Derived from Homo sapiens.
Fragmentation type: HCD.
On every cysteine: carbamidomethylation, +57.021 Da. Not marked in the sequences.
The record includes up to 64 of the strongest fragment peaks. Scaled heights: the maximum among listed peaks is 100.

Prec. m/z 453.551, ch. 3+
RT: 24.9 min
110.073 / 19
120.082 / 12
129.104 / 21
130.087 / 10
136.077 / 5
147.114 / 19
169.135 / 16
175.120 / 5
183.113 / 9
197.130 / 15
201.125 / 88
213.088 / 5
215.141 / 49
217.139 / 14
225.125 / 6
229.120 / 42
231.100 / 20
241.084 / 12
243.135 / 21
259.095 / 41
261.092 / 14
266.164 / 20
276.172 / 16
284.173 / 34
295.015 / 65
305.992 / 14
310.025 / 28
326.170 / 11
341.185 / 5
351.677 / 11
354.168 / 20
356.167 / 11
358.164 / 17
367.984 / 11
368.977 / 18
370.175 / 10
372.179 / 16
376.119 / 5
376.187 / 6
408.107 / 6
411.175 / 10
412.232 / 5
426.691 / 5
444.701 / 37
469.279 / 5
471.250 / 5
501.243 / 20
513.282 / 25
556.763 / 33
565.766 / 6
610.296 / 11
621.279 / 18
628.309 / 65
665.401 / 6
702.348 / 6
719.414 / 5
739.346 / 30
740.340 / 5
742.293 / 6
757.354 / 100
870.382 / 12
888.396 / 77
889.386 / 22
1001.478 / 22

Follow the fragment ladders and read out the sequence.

A neutral mass of 1357.631 Da follows from the precursor at m/z 453.551 with charge 3+.

y-ion ladder, read starting at the C-terminus, from H2O plus a proton (19.018):
y1 147.114: +128.096 = K
y2 284.173: +137.059 = H
y3 412.232: +128.059 = Q
y4 513.282: +101.050 = T
y5 628.309: +115.027 = D
y6 757.354: +129.045 = E
y7 888.396: +131.042 = M
y8 1001.478: +113.082 = L/I
The last y ion falls 357.16 short of MH+, which corresponds to an unresolved gap

b ladder, read from the N-terminal end, beginning with a proton (1.007):
b2 229.120: +228.113 = a gap that may be D + L/I, or E + V, or M + P (this step gives no order)
b3 358.164: +129.044 = E
b4 471.250: +113.086 = L/I

Reading, N- to C-terminus: <228.113>ELMEDTQHK (unresolved stretches are given as masses). Each L may be isoleucine.

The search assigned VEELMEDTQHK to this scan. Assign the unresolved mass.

Gap 228.113 -> VE (228.111)
Calculated mass 1357.618 Da; observed 1357.631 Da.

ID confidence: 0.99
What each peak is: 757.354 is y6, 201.125 is a2, 888.396 is y7, 628.309 is y5, 215.141 is int EL-CO, 229.120 is b2, 259.095 is int EE, 444.701 is y7++, 284.173 is y2, 556.763 is y9-H2O++, 739.346 is y6-H2O, 513.282 is y4, 1001.478 is y8, 243.135 is int EL, 129.104 is y1-H2O, 231.100 is int EE-CO, 266.164 is y2-H2O, 354.168 is int EEL-H2O, 501.243 is y8++, 110.073 is imm(H), 147.114 is y1, 621.279 is y10-H2O++, 358.164 is b3, 372.179 is int EEL, 261.092 is int ME, 241.084 is int EE-H2O, 870.382 is y7-H2O, 610.296 is y5-H2O, 370.175 is y6-H2O++, 130.087 is y1-NH3, 565.766 is y9++, 225.125 is int EL-H2O, 471.250 is b4, 376.119 is int MED, 412.232 is y3